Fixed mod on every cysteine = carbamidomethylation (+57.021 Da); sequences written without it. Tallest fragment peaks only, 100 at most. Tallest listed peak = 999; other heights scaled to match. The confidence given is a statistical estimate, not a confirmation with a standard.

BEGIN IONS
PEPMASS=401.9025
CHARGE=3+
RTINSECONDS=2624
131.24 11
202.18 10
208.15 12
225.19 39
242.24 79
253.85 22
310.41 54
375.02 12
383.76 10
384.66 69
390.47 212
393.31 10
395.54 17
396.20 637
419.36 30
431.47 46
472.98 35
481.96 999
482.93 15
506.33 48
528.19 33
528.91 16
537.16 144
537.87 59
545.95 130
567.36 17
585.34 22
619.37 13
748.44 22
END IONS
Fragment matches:
225.19 b2-NH3
242.24 b2
253.85 y5++
310.41 y6++
396.20 p-H2O+++
419.36 y4
431.47 y8++
472.98 y9-H2O++
481.96 y9++
506.33 y5
537.16 y10-H2O++ or y10-NH3++
545.95 y10++
585.34 b5
619.37 y6
748.44 y7
Peptide: LQTLELSSGKK (99%)
Modifications: none
Monoisotopic mass: 1202.6871 Da
Bond coverage: 7 of 10
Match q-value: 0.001
Organism: Borreliella burgdorferi
Neutral mass: 1202.686 Da
Stretches of unproven order: S8-K11

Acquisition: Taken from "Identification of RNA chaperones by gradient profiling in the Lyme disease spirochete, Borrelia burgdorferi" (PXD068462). Organism: Borreliella burgdorferi. Experimental condition: run type: fraction series; strain: B31-5A4; material: cell lysate; medium: BSK-II medium; extract: glycerol gradient 10-40% fraction; fraction: fraction 1. Digestion: trypsin. The mass spectrometer used was LTQ Orbitrap Velos, with CID as the fragmentation method. Fragment masses are of low resolution, good to about 0.5 m/z.